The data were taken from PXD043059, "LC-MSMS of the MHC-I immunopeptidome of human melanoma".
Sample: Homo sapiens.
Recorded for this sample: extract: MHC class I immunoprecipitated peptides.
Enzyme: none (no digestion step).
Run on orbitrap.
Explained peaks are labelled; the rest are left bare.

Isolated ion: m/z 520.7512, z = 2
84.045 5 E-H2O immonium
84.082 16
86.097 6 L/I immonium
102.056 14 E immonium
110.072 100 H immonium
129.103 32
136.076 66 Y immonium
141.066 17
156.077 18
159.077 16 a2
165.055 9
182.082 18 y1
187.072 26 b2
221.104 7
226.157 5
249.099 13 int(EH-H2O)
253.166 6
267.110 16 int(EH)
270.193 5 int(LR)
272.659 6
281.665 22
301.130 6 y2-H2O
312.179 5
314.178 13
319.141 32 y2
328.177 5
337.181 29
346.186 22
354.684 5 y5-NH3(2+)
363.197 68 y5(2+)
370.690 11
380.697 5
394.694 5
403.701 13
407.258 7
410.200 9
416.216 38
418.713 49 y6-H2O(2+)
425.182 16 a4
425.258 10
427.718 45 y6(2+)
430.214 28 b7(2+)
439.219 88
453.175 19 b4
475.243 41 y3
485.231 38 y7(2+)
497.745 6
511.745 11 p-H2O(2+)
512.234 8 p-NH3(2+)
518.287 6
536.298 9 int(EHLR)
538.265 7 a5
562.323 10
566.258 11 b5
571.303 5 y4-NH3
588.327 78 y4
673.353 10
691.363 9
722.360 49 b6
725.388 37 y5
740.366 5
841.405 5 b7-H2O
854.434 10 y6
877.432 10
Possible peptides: {"ADEHLRHY": "high"}
Chemical formula: C45H65N15O14
Precursor mass error: +4.1 ppm
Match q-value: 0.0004
Organism: Homo sapiens